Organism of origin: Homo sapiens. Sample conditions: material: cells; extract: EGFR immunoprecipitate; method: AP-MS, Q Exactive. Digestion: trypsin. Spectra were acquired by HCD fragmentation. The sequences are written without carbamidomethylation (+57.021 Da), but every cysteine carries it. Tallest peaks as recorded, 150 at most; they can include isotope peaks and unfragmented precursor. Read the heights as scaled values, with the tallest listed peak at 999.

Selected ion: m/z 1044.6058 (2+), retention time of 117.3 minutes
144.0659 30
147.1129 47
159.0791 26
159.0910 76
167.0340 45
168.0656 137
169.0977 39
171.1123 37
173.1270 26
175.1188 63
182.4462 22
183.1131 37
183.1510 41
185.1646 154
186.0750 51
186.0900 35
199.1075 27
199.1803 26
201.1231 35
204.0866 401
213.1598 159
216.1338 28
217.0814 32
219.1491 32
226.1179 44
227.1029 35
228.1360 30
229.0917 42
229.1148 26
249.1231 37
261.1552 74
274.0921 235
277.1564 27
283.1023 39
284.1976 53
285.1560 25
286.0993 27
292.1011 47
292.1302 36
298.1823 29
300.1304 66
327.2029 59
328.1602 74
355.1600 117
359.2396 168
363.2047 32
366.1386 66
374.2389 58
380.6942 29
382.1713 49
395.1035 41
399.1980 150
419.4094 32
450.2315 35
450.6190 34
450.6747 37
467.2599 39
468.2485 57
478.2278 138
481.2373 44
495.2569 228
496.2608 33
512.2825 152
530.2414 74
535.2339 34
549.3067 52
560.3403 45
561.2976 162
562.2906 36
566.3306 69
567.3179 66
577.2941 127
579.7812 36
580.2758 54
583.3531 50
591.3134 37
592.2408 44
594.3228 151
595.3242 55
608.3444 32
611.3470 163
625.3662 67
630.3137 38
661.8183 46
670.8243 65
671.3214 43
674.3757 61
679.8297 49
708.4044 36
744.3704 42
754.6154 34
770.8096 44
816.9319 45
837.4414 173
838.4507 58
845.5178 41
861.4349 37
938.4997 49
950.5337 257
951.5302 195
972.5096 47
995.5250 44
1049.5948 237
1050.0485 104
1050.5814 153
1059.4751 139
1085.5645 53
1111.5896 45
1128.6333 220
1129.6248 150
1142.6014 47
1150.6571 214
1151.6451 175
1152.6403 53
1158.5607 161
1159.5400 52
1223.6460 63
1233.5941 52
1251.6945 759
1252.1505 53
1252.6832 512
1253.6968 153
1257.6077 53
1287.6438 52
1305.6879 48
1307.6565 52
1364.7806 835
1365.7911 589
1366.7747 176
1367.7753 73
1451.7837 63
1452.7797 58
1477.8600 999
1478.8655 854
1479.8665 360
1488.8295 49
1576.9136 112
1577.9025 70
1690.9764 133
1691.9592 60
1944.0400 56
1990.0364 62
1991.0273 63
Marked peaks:
- 175.1188: y(1)
- 359.2396: y(3)
- 561.2976: y(5)
- 674.3757: y(6)
- 837.4414: y(7)
- 950.5337: y(8)
- 1049.5948: y(9)
- 1150.6571: y(10)
- 1251.6945: y(11)
- 1364.7806: y(12)
- 1477.8600: y(13)
- 1576.9136: y(14)
- 1690.9764: y(15)
- 213.1598: b(2)
- 284.1976: b(3)
- 512.2825: b(5)
- 611.3470: b(6)
- 567.3179: y(10)-NH3(2+)
- 495.2569: b(5)-NH3
- 594.3228: b(6)-NH3
- 185.1646: a(2)
- 583.3531: a(6)
- 171.1123: int. VA
- 173.1270: int. TV-CO
- 183.1131: int. TV-H2O
- 201.1231: int. TV
- 229.0917: int. NN
- 277.1564: int. LY
- 285.1560: int. VAN
- 300.1304: int. ANN
- 327.2029: int. NVI
- 328.1602: int. NNV
- 399.1980: int. VANN
- 496.2608: b(5)-NH3 13C
- 595.3242: b(6)-NH3 13C
- 838.4507: y(7) 13C
- 951.5302: y(8) 13C
- 1365.7911: y(12) 13C
- 1478.8655: y(13) 13C
- 1479.8665: y(13) 13C2
Top candidate: LVANNVIITTVLYLSDALR, near certain, 99%
Share of listed intensity explained: 53%
Species: Homo sapiens